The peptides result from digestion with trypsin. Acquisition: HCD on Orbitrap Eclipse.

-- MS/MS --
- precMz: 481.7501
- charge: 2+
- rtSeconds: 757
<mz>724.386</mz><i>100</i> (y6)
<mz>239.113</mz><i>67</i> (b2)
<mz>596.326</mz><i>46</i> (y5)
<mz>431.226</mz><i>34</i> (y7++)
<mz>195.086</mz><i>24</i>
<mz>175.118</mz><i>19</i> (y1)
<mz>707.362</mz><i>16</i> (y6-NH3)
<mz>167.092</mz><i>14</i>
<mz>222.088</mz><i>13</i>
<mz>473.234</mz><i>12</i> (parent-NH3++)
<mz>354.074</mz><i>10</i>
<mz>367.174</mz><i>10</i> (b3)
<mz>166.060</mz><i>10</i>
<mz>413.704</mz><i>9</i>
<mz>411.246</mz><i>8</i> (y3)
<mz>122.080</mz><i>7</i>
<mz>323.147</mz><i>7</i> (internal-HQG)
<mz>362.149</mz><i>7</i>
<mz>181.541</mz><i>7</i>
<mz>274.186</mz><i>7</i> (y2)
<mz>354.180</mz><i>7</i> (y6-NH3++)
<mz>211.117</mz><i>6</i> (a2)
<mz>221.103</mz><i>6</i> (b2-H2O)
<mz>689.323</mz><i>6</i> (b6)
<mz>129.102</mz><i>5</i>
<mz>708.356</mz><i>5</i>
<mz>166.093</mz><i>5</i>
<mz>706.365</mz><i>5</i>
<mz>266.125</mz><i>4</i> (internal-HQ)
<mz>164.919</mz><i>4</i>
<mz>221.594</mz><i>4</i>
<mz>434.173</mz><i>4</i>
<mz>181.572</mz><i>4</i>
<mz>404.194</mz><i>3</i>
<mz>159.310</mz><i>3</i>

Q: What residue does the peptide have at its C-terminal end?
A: Arginine [R].

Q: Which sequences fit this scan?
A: THQGQHVR
P(correct): 0.99

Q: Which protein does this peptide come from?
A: Bone morphogenetic protein 4 (BMP4, P12644), residues 246 to 253.

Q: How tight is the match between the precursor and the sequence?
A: Error +1.5 ppm vs. calculated m/z 481.7494.

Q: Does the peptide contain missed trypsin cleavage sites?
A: No site was missed.

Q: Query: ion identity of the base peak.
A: The ion observed at m/z 724.386 is y6. It represents the last 6 residues (QGQHVR), charge 1+.